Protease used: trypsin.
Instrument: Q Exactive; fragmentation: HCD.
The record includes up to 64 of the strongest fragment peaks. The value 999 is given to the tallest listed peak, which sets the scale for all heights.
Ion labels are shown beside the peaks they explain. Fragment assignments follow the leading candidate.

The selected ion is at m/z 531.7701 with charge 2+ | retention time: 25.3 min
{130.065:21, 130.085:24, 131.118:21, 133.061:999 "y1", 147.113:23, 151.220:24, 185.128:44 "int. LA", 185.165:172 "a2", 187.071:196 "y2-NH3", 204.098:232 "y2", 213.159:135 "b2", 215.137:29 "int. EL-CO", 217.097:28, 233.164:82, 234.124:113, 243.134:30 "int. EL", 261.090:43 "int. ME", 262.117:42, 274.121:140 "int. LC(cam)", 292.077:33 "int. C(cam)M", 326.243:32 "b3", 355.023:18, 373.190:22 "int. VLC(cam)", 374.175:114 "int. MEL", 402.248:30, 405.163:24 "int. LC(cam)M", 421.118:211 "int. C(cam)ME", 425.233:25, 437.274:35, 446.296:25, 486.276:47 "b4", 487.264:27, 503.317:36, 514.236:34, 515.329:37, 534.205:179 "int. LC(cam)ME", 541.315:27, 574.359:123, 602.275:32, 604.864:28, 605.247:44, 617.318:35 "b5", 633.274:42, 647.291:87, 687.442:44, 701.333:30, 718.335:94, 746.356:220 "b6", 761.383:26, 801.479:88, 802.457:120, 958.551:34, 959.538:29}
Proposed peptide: LVLC(cam)MELAN
Reliability: 99%
Lower-ranked matches: none
Elemental formula: C45H79N11O14S2
Error: +0.7 ppm
Bond coverage: 7 of 8
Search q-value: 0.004
Source protein: ADAMTS-like protein 2 (Adamtsl2, Q7TSK7)
Organism: Mus musculus
Order not fixed by the main ion series: L1-V2